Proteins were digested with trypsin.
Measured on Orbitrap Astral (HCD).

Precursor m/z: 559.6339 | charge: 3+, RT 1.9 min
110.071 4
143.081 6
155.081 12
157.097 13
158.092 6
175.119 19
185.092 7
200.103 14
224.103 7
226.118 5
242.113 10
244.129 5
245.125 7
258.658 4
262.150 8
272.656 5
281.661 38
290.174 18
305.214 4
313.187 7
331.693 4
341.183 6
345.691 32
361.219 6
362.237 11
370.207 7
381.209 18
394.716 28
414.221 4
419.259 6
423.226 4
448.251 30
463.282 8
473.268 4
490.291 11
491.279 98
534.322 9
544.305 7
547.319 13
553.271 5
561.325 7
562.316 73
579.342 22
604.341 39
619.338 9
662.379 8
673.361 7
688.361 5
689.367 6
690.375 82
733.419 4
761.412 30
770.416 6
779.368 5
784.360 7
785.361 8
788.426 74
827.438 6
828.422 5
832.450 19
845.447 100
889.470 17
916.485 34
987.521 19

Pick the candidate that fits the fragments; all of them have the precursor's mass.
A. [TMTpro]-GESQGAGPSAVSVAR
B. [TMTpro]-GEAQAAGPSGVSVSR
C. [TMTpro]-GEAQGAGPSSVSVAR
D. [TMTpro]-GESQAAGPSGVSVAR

Choice B, [TMTpro]-GEAQAAGPSGVSVSR. Matching the b and y ions to the spectrum gives 3 for A, 19 for B, 6 for C and 3 for D.

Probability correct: 99%
Peak assignments: 845.45 (y9), 491.28 (b2), 690.38 (b4), 788.43 (y8), 562.32 (b3), 604.34 (y6), 916.49 (y10), 761.41 (b5), 448.25 (y4), 394.72 (y8(2+)), 987.52 (y11), 832.45 (b6), 175.12 (y1), 889.47 (b7), 200.10 (int AQ), 157.10 (int GV), 547.32 (y5), 155.08 (int GP), 362.24 (b1), 242.11 (int GPS), 534.32 (a3), 662.38 (a4), 262.15 (y2), 463.28 (a2), 673.36 (y7-18), 224.10 (int GPS-18), 544.31 (b3-18), 185.09 (int PS), 245.13 (y2-17), 143.08 (int AA), 158.09 (y1-17), 361.22 (y3), 770.42 (y8-18), 341.18 (int PSGV), 827.44 (y9-18), 828.42 (y9-17), 244.13 (int SGV), 226.12 (int AGP), 423.23 (y9(2+)), 305.21 (whole tag), 733.42 (a5), 473.27 (b2-18), 414.22 (y9-18(2+))